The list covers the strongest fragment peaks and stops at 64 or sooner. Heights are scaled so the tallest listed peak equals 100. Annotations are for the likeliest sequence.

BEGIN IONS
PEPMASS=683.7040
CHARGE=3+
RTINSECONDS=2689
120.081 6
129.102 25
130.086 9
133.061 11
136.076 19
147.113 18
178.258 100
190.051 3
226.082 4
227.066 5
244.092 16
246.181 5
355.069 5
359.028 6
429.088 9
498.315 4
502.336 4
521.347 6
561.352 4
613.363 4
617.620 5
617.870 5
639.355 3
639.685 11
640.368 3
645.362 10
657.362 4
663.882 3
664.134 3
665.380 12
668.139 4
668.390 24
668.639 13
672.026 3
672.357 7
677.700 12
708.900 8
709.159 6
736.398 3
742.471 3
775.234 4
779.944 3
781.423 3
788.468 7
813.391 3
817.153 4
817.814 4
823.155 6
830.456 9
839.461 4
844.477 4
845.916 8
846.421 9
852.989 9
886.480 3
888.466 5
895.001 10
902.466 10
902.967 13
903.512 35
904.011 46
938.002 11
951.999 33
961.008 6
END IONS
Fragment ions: y1 +K = 147.113; y2 +V = 246.181; y8 2+ = 521.347; y12 2+ = 788.468; y13 2+ +E = 852.989; y14 2+ +T = 903.512; y15 3+ +Q = 645.362; b2 +DQ = 244.092; b13 2+ = 845.916; b14 2+ +I = 902.466; b15 2+ +V = 951.999; y1-H2O = 129.102; y1-NH3 = 130.086; y12-NH3 2+ = 779.944; y13-NH3 2+ = 844.477; y14-NH3 2+ = 895.001; b2-H2O = 226.082; b2-NH3 = 227.066; precursor-H2O 3+ = 677.700; imm(Y) = 136.076; b13 2+ 13C = 846.421; b14 2+ 13C = 902.967; y14 2+ 13C = 904.011
Peptide: DQTEYLEERRIKEIVK [0.90]
Monoisotopic mass: 2048.0902 Da
Source protein: Heat shock protein HSP 90-alpha (HSP90AA1, P07900)
Location: 193-208
Protein's organism: Homo sapiens
Order not shown by the fragments: Y5-E8, R9-E13

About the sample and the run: The biological source of the sample is Homo sapiens. Recorded for this sample: material: brain tumor tissue; clinical group: medulloblastoma; extract: HLA class II immunoprecipitation (Tü39 and L243). Keep in mind that nobody digested this sample with a protease before measuring it. Instrument: Orbitrap Fusion Lumos, HCD.